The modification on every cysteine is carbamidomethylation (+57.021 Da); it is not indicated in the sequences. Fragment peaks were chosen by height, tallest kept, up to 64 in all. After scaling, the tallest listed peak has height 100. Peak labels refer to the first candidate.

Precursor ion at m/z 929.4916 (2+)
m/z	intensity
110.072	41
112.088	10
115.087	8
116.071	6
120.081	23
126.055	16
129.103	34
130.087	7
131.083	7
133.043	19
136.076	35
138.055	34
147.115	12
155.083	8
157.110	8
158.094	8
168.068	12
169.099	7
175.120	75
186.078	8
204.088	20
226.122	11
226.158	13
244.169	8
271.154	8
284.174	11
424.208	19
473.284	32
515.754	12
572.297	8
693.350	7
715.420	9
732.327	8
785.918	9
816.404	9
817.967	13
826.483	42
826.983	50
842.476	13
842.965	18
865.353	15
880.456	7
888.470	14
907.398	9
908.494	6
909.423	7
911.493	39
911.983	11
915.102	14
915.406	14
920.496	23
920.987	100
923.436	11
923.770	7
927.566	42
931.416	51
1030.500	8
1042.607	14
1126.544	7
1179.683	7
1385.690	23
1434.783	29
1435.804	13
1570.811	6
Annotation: 175.120 y1+, 473.284 y5+, 715.420 y7+, 927.566 y9+, 1042.607 y10+, 1434.783 y14+, 271.154 b3+, 424.208 b4+, 816.404 b8+, 931.416 b9+, 1030.500 b10+, 515.754 b10++, 572.297 b11++, 1385.690 b13+, 693.350 b13++, 157.110 y1-H2O+, 158.094 y1-NH3+, 1570.811 y15-NH3+, 785.918 y15-NH3++, 1126.544 b11-NH3+, 920.496 precursor-H2O++, 920.987 precursor-NH3++, 110.072 imm(H), 112.088 imm(R-NH3)
Match: GGRH[+15.9949]PSAHDVILEGAGLR
Match probability: 40%
Alternative assignments: none of these, 60%

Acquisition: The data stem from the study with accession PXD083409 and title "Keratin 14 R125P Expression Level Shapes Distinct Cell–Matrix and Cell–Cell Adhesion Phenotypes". The material is from Homo sapiens. Experimental condition: material: integrin adhesion complexes from keratinocytes; time: 72 h culture; extract: DTBP-crosslinked integrin adhesion complex isolation, in-gel trypsin digestion. Protein cleavage by trypsin. Acquisition instrument: Q Exactive HF.